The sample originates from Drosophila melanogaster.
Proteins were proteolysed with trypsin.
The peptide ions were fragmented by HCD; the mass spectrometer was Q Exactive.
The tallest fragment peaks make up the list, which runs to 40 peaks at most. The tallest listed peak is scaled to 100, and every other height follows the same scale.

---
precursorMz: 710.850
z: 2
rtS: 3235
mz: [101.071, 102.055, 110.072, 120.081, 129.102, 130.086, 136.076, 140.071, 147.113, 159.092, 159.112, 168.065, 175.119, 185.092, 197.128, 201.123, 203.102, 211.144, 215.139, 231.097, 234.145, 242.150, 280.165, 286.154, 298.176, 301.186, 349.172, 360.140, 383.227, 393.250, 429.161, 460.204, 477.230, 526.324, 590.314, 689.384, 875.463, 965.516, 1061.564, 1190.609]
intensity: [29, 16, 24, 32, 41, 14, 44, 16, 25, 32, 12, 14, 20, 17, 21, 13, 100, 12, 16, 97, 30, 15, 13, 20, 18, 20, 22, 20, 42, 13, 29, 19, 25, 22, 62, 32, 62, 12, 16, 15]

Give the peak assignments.
mz,ion
147.113,y1 +K
234.145,y2 +S
349.172,y3 +D
477.230,y4 +Q
590.314,y5 +L
689.384,y6 +V
875.463,y7 +W
1061.564,y9 +SV
1190.609,y10 +E
231.097,b2 +TE
360.140,b3 +E
129.102,y1-H2O
130.086,y1-NH3
460.204,y4-NH3
429.161,b4-H2O
203.102,a2
242.150,internal LQ
286.154,internal VW
101.071,imm Q
102.055,imm E
159.092,imm W

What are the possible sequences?
- TEESVWVLQDSK [99%]

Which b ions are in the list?
b2 and b3.

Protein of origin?
Nuclear migration protein nudC (nudC, Q9VVA6), residues 229 to 240.